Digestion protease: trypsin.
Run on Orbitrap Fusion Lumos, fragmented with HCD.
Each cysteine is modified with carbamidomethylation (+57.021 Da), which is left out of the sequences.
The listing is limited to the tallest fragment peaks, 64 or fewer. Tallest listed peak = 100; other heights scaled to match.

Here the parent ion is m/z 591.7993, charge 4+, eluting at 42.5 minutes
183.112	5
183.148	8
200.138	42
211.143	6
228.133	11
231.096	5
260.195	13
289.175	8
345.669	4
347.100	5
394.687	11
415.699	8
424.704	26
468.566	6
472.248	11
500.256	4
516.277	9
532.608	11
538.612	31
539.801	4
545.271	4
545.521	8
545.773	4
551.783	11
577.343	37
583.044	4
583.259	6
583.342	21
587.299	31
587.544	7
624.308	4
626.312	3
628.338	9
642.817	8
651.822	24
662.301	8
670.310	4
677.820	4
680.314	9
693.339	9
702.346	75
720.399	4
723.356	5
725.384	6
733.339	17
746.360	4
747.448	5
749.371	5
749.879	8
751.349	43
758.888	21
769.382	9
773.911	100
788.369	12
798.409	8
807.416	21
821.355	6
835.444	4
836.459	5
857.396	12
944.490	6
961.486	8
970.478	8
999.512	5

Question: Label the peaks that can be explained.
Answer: [(260.195, "y2 +IK"), (583.342, "y5 +PPE"), (720.399, "y6 +H"), (944.490, "y8 +HS"), (551.783, "y10++ +SA"), (587.299, "y11++ +A"), (651.822, "y12++ +E"), (702.346, "y13++ +T"), (468.566, "y13+++"), (758.888, "y14++ +L"), (807.416, "y15++ +P"), (538.612, "y15+++"), (680.314, "b6"), (751.349, "b7 +A"), (424.704, "b8++ +P"), (961.486, "b9 +L"), (642.817, "y12-H2O++"), (693.339, "y13-H2O++"), (749.879, "y14-H2O++"), (798.409, "y15-H2O++"), (662.301, "b6-H2O"), (733.339, "b7-H2O"), (415.699, "b8-H2O++"), (723.356, "a7"), (587.544, "prec-NH3++++"), (183.148, "int PL-CO"), (211.143, "int PL"), (231.096, "int TE")]

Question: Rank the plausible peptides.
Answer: APHWTSAPLTEASAHSHPPEIK
Certainty: 99%
Close rivals: none close

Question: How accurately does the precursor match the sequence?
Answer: The calculated m/z equals 591.7987; accordingly, the error equals +1.0 ppm.

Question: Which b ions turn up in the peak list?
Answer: b6, b7, b8 and b9.

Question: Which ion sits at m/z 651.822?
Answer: m/z 651.822 represents y12++, namely the last 12 residues (EASAHSHPPEIK), charge 2+.